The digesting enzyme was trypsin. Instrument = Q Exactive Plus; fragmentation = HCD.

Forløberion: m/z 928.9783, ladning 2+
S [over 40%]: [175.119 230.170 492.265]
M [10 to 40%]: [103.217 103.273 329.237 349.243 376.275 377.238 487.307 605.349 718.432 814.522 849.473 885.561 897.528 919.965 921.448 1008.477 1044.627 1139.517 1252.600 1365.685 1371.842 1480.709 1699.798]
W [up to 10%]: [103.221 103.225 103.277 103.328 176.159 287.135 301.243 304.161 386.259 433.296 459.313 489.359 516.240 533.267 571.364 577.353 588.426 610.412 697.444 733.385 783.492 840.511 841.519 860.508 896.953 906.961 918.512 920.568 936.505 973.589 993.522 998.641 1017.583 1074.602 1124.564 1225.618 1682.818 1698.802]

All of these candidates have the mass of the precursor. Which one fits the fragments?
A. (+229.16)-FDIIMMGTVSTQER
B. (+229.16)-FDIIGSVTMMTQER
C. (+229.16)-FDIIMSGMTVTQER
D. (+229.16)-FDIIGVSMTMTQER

Pick C, (+229.16)-FDIIMSGMTVTQER. Matched b and y ions: 14 for A, 12 for B, 20 for C and 12 for D.

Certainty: secure, 99%
Annotated peaks: 175.119 y1 | 230.170 tag ion | 287.135 y2-NH3 | 304.161 y2 | 349.243 a1 | 377.238 b1 | 492.265 b2 | 516.240 y4-NH3 | 533.267 y4 | 577.353 a3 | 605.349 b3 | 718.432 b4 | 733.385 y6 | 849.473 b5 | 919.965 precursor-H2O++ | 921.448 y8 | 936.505 b6 | 993.522 b7 | 1008.477 y9 | 1124.564 b8 | 1139.517 y10 | 1225.618 b9 | 1252.600 y11 | 1365.685 y12 | 1480.709 y13 | 1682.818 b13
Apparently also in the isolation window: (+229.16)-VGTPLYIAPEVIK(+229.16), charge 2, m/z 929.58; its peaks: 376.275 y1 | 386.259 b2 | 487.307 b3 | 489.359 y2 | 588.426 y3 | 697.444 b5 | 814.522 y5 | 860.508 b6 | 885.561 y6 | 973.589 b7 | 998.641 y7 | 1044.627 b8 | 1371.842 y10